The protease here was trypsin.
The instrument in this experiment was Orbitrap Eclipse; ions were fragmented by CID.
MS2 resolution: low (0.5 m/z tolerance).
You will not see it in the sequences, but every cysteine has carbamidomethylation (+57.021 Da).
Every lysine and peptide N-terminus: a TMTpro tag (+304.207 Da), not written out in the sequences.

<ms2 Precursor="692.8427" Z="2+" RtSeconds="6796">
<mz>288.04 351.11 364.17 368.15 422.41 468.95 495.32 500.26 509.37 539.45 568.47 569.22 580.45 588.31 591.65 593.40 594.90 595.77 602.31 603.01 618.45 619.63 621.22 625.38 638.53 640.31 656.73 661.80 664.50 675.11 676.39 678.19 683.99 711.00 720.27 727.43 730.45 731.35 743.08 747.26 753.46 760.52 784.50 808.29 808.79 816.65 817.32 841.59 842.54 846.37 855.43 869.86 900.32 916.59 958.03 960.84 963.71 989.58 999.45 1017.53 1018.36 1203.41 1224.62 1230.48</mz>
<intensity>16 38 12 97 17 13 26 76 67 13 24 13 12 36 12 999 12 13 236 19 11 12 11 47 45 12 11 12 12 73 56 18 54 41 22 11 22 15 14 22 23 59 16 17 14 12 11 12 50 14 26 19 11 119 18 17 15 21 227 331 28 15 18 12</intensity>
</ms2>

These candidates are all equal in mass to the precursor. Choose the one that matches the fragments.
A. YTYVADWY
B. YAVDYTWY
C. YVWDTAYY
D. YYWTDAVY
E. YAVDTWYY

B fits best.

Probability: 99%
Peak annotations: b6 = 1017.53, b6-H2O = 999.45, b5 = 916.59, y2 = 368.15, p-H2O 2+ = 683.99, b3 = 638.53, b6 isotope = 1018.36, b4 = 753.46, y5 = 747.26, a6 = 989.58